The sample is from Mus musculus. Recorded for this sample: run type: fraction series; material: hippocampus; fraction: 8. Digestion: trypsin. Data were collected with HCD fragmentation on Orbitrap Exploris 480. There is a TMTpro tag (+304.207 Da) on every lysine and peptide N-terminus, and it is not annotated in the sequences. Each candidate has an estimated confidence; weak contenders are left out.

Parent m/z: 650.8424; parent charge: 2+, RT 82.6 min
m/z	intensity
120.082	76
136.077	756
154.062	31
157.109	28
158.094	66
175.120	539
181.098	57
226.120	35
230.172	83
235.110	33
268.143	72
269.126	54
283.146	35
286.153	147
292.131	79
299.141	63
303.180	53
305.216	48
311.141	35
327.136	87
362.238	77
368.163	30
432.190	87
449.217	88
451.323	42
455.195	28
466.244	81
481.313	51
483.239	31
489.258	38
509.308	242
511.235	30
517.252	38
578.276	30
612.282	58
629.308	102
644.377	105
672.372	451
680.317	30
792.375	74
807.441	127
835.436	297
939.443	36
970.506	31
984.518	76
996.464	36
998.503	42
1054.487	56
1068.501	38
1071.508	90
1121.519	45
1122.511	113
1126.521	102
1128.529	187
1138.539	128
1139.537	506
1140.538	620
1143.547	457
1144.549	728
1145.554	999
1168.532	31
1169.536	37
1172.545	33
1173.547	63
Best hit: GFYYYQR
Certainty: very strong, 99%
PTMs: only the fixed ones
Chemical formula: C57[13C]7H86N12[15N]2O15
Matched intensity: 40%
Bond coverage: 6 of 6
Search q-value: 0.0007
Neutral mass: 1299.670 Da
Order not shown by the fragments: none
Ions assigned:
175.120  y_1
303.180  y_2
466.244  y_3
629.308  y_4
792.375  y_5
939.443  y_6
362.238  b_1
509.308  b_2
672.372  b_3
835.436  b_4
998.503  b_5
157.109  y_1-18
158.094  y_1-17
286.153  y_2-17
449.217  y_3-17
612.282  y_4-17
481.313  a_2
644.377  a_3
807.441  a_4
970.506  a_5
455.195  internal-YYQ
120.082  imm. F
136.077  imm. Y
305.216  tag ion